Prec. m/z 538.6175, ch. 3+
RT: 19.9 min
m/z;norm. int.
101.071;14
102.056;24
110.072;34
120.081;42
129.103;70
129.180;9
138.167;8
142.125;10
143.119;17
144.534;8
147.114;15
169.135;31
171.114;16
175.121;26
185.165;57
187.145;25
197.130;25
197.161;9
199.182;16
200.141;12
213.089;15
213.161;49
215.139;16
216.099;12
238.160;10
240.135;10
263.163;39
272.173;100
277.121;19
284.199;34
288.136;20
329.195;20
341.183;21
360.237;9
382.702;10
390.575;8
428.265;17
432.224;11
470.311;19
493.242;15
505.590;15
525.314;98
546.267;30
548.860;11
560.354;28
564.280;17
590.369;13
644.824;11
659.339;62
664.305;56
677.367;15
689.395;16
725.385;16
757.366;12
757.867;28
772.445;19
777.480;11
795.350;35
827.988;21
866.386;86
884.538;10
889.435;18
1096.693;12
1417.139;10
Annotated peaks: immonium E 102.056; immonium H 110.072; y1 175.121; b2 213.089; y5²⁺ 263.163; y2 272.173; y3 329.195; y4 428.265; y5 525.314; b5-H2O 546.267; b5 564.280; b6 677.367; y7 725.385; b8 889.435
ID: DPIHTIPDAEPVGPR (prob. 99%)
Calculated monoisotopic mass: 1612.8209 Da
Error: +6.0 ppm
Matched intensity: 30%
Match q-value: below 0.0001
Protein match: Dipicolinic acid synthetase, subunit B (DEACI_0974, A0A8S0VY25)
Location: 68-82
Organism: Acididesulfobacillus acetoxydans
Measured neutral mass: 1612.831 Da
Order not fixed by the main ion series: D1-P2, I3-T5, P7-D8, A9-E10

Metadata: The sample under study is from Acididesulfobacillus acetoxydans. Proteins were subjected to digestion with trypsin. MS instrument: Orbitrap Exploris 480 | fragmentation: HCD.